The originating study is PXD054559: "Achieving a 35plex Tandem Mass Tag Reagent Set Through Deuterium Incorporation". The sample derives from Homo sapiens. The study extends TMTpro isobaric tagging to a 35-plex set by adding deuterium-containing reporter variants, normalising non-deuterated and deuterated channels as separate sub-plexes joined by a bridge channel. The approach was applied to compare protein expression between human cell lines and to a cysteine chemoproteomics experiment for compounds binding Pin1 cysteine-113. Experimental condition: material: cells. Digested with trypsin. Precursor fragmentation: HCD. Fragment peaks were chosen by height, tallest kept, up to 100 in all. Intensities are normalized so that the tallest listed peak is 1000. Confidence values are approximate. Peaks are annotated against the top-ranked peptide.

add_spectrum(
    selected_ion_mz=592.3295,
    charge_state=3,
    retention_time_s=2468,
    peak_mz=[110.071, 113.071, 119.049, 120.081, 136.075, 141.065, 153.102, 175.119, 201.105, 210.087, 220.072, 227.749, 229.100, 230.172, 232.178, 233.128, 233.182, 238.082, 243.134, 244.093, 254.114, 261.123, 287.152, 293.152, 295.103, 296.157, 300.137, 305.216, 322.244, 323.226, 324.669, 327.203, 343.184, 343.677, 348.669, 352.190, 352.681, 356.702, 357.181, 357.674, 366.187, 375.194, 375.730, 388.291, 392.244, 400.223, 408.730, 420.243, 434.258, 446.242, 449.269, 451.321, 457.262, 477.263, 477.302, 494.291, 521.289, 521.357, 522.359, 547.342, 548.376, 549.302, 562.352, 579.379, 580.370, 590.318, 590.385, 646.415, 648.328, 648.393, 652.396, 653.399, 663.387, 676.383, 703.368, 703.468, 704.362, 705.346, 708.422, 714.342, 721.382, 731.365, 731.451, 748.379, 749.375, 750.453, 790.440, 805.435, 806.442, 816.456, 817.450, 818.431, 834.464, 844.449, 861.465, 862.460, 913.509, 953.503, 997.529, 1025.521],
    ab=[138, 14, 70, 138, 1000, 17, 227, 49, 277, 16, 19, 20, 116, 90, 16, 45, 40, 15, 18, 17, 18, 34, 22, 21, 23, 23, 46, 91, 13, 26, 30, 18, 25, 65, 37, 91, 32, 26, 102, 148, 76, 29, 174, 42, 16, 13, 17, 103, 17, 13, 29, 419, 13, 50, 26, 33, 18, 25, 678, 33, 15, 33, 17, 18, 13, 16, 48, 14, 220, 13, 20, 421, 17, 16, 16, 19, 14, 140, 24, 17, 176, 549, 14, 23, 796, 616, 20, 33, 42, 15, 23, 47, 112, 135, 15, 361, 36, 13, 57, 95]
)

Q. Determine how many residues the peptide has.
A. A total of 11 residues.

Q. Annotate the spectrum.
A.
| m/z | ion |
|---|---|
| 451.32 | y1 +K[TMTpro] |
| 522.36 | y2 +A |
| 653.40 | y3 +M |
| 327.20 | y3++ |
| 750.45 | y4 +P |
| 375.73 | y4++ |
| 913.51 | y5 +Y |
| 457.26 | y5++ |
| 420.24 | b1 +[TMTpro]-D |
| 477.26 | b2 +G |
| 648.33 | b4 +NG |
| 749.38 | b5 +T |
| 862.46 | b6 +I |
| 1025.52 | b7 +Y |
| 731.37 | b5-H2O |
| 844.45 | b6-H2O |
| 392.24 | a1 |
| 449.27 | a2 |
| 721.38 | a5 |
| 834.46 | a6 |
| 997.53 | a7 |
| 201.11 | internal PM-CO |
| 229.10 | internal PM |
| 233.13 | internal YP-CO |
| 261.12 | internal YP |
| 300.14 | internal PMA |
| 136.08 | immonium Y |
| 305.22 | intact tag |

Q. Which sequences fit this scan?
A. [TMTpro]-DGNGTIYPMAK[TMTpro] (confidence 0.99)

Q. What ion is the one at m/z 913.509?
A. m/z 913.509, ion y5, the last 5 residues (YPMAK), charge 1+.

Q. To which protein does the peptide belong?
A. E3 ubiquitin-protein ligase UBR5 (UBR5, O95071), residues 814 to 824.

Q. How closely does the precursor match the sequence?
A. The calculated m/z is 592.3266, so the error is +4.9 ppm.